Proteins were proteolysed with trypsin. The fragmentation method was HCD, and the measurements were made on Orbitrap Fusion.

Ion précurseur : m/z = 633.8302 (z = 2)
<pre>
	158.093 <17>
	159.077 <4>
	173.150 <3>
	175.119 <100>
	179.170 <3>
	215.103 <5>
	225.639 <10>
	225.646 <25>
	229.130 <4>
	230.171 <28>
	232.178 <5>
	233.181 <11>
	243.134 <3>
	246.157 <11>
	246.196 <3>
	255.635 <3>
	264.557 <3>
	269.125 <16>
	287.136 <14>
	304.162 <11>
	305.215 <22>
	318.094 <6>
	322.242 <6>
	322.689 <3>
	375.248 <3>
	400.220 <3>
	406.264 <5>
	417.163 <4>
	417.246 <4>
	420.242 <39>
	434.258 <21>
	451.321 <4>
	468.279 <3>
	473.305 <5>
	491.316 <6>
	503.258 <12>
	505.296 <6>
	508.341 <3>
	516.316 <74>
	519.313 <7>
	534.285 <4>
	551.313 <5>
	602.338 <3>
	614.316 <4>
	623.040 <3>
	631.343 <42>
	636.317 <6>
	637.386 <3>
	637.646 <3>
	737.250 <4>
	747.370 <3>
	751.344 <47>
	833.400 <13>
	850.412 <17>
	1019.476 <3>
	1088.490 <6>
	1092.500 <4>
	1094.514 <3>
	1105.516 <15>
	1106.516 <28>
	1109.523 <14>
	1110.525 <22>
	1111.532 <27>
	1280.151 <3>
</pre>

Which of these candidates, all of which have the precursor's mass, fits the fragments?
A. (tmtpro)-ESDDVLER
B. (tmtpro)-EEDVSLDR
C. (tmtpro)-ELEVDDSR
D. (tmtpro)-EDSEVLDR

Answer: A

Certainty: near certain, 99%
Ion assignments: 175.119: y1+ | 304.162: y2+ | 417.246: y3+ | 516.316: y4+ | 631.343: y5+ | 833.400: y7+ | 434.258: b1+ | 636.317: b3+ | 751.344: b4+ | 850.412: b5+ | 158.093: y1-NH3+ | 287.136: y2-NH3+ | 400.220: y3-NH3+ | 614.316: y5-NH3+ | 406.264: a1+ | 215.103: internal DV | 243.134: internal LE | 318.094: internal SDD | 417.163: internal SDDV | 305.215: cleaved tag